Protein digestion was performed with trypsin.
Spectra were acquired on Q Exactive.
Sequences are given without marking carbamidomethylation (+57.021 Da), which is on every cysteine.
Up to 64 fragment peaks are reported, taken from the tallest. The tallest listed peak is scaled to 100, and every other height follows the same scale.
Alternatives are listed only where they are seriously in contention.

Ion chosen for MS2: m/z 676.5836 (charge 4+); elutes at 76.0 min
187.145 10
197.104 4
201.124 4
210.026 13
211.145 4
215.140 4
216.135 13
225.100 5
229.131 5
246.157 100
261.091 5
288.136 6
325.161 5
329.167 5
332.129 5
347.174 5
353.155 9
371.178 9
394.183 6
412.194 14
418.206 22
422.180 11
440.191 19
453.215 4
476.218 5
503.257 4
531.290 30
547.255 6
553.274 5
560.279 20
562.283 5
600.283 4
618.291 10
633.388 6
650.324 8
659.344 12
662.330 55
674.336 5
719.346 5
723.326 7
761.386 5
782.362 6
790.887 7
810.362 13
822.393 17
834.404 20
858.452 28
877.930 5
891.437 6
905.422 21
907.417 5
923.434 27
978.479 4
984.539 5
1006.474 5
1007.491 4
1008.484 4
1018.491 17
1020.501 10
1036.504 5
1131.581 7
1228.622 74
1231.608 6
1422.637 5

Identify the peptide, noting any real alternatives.
* SKMEAAGFTISGASHPICPVMLGDAR - very strong

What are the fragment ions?
internal TI-CO (187.145), internal SH-CO (197.104), internal IS (201.124), internal PI (211.145), internal TI (215.140), b2 (216.135), internal SH (225.100), y2-NH3 (229.131), y2 (246.157), internal ME (261.091), b3-H2O (329.167), internal MEA (332.129), b3 (347.174), internal GASH (353.155), internal PIC (371.178), y4 (418.206), b9-H2O 2+ (453.215), b4 (476.218), y5 (531.290), b5 (547.255), b11-H2O 2+ (553.274), b11 2+ (562.283), b6-H2O (600.283), b6 (618.291), y6 (662.330), y12-H2O 2+ (674.336), y15 2+ (790.887), b8 (822.393), y16 2+ (834.404), y8 (858.452), b9-H2O (905.422), b9 (923.434), y9 (1018.491), b10 (1036.504), y10 (1131.581), y11 (1228.622)

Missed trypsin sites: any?
1 skipped, after K2.

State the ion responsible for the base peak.
The signal at m/z 246.157 corresponds to y2, namely the last 2 residues (AR), charge 1+.

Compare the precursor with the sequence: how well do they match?
Referenced to the computed m/z of 676.5817, the error is +2.7 ppm.